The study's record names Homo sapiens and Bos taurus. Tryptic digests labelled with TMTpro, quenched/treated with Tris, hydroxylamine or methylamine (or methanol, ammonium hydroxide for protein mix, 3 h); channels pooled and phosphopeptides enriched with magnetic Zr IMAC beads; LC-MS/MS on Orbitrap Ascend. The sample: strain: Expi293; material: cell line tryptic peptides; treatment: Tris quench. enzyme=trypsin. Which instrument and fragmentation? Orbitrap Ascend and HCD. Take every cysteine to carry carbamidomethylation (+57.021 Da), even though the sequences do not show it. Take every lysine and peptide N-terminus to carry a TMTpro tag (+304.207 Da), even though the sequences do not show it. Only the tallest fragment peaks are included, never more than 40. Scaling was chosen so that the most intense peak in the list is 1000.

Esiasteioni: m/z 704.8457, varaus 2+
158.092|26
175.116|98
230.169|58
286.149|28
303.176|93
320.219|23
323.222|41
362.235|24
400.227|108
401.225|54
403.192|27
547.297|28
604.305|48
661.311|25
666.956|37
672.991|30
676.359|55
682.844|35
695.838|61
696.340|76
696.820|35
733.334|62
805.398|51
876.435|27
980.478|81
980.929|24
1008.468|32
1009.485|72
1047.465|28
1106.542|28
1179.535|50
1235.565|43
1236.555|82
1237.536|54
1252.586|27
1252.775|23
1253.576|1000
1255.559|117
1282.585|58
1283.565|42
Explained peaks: 175.116 = y1; 303.176 = y3; 604.305 = y6; 733.334 = y7; 1047.465 = y11; 362.235 = b1; 676.359 = b5; 805.398 = b6; 876.435 = b7; 1106.542 = b9; 158.092 = y1-NH3; 286.149 = y3-NH3; 695.838 = precursor-H2O^2+; 696.340 = precursor-NH3^2+
Candidate: GGGAEEATEAGR (confident, 99%)
PTMs: only the fixed ones
Precursor error: -10.4 ppm
Share of listed intensity explained: 24%
Observed mass: 1407.677 Da
Residues whose order the peaks leave open: G2-E5, T8-E9, A10-G11